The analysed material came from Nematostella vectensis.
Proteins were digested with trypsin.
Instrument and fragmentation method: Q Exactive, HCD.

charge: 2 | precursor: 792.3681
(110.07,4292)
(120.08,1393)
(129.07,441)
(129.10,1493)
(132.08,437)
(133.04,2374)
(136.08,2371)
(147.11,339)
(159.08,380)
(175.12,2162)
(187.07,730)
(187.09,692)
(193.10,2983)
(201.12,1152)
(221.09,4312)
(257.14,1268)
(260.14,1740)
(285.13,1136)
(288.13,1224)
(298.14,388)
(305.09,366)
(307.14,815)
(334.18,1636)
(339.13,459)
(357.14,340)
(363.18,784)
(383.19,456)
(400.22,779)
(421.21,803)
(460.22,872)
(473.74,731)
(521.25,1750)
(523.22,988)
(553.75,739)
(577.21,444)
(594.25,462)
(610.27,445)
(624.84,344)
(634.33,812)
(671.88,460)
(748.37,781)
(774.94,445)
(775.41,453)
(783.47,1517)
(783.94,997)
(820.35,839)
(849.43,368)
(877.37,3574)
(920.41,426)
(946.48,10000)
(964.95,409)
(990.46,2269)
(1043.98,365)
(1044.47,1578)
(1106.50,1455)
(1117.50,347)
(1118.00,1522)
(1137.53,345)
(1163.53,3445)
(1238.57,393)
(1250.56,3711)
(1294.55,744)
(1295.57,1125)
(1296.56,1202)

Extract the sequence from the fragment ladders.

With m/z 792.3681 and charge 2+, the precursor has a neutral mass of 1582.722 Da.

y ions: C-terminus first, starting mass water plus a proton (19.018):
y1 175.12: +156.10 = R
y3 363.18: +188.06 = tentatively G + M, or S + T, order unknown
y5 521.25: +158.07 = tentatively A + S, or G + T, order unknown
y6 634.33: +113.08 = L/I
y7 748.37: +114.04 = N
y8 849.43: +101.06 = T
y9 946.48: +97.05 = P
y10 1106.50: +160.02 = C(+57.02)
y11 1163.53: +57.03 = G
y12 1250.56: +87.03 = S
End of the y ladder to MH+: 333.17 = unidentified residues

b series | from N-terminus | start H+ (1.007):
b2 221.09: +220.08 = tentatively G + Y, order unknown
b3 334.18: +113.09 = L/I
b4 421.21: +87.03 = S

Together the steps give {220.08}LSGC[Carbamidomethyl]PTNL{158.07}{188.06}R, with each open stretch written as its mass. Any L could be I.

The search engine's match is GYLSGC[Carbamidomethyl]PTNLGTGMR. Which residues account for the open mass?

GY accounts for the 220.08 gap (calc. 220.085).
GT accounts for the 158.07 gap (calc. 158.069).
GM accounts for the 188.06 gap (calc. 188.062).
Its calculated mass is 1582.723 Da, and the precursor gives 1582.722.

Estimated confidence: firm
Fragment annotation: y9 (946.48); b2 (221.09); y12 (1250.56); y11 (1163.53); a2 (193.10); immonium C(cam) (133.04); immonium Y (136.08); y1 (175.12); y5 (521.25); b3 (334.18); y10 (1106.50); internal LS (201.12); b5-H2O (460.22); y6 (634.33); b4 (421.21); y3 (363.18); y7 (748.37); y10++ (553.75); y9++ (473.74); internal GT (159.08); y8 (849.43); internal SGC[Carbamidomethyl] (305.09)